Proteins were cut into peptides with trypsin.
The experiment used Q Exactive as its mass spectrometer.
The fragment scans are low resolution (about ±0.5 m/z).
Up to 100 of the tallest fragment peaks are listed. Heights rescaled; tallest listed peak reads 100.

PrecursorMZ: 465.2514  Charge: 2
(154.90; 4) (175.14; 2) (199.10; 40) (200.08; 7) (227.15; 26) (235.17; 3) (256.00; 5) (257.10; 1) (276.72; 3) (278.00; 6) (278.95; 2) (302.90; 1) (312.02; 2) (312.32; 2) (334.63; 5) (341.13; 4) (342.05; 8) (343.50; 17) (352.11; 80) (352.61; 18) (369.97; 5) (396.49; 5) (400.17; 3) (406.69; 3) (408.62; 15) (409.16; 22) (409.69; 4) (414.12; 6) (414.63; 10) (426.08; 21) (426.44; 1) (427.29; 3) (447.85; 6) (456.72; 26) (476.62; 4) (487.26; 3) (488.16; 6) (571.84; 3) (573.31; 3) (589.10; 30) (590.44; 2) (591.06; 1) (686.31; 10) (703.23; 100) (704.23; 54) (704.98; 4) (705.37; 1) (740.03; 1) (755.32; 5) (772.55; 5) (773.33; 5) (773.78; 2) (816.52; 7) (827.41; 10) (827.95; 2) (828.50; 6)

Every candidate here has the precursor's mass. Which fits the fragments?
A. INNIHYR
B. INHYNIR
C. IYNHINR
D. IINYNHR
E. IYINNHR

IINYNHR, option D.

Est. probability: 0.99
Interpreted peaks: 199.10 a2, 227.15 b2, 341.13 b3, 352.11 y5^2, 408.62 y6^2, 426.08 y3, 487.26 b4-NH3, 589.10 y4, 686.31 y5-NH3, 703.23 y5, 704.23 y5 M+1, 755.32 b6, 816.52 y6